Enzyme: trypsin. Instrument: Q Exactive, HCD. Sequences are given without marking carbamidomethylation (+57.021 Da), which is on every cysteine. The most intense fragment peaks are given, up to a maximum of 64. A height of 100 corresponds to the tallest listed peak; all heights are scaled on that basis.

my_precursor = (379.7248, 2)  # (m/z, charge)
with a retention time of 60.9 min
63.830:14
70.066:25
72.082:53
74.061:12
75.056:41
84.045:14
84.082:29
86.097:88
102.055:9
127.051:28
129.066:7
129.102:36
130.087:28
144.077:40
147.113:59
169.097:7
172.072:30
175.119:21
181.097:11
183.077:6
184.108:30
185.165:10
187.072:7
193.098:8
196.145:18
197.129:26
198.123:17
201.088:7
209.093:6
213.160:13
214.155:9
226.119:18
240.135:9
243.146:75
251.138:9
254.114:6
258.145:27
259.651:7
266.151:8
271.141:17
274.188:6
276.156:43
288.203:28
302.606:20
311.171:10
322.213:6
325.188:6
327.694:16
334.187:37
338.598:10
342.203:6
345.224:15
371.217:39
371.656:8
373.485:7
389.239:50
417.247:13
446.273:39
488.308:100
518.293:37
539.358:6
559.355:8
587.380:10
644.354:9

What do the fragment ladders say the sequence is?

With m/z 379.7248 and charge 2+, the precursor has a neutral mass of 757.435 Da.

y ions: C-terminus first, starting mass water plus a proton (19.018):
y1 147.113: +128.095 = K
y2 276.156: +129.043 = E
y3 389.239: +113.083 = L/I
y4 488.308: +99.069 = V
y5 587.380: +99.072 = V
Going from the last y ion to the whole peptide (MH+): 171.06 = a gap that could be G + N

b ladder (N-terminus first), start = proton (1.007):
b2 172.072: +171.065 = a gap that could be G + N
b3 271.141: +99.069 = V

What the steps support is <171.065>VVLEK; they leave the rest open. Read L as L or I.

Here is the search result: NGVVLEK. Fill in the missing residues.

NG accounts for the 171.065 gap (calc. 171.064).
Peptide mass: 757.433 Da (calculated).

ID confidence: 98%
Explained peaks: 147.113 is y1, 276.156 is y2, 389.239 is y3, 488.308 is y4, 587.380 is y5, 172.072 is b2, 271.141 is b3, 129.102 is y1-H2O, 130.087 is y1-NH3, 258.145 is y2-H2O, 254.114 is b3-NH3, 144.077 is a2, 243.146 is a3, 185.165 is int. VL-CO, 213.160 is int. VL, 342.203 is int. VLE, 72.082 is imm. V, 84.045 is imm. E-H2O, 84.082 is imm. K-NH3, 86.097 is imm. L/I, 102.055 is imm. E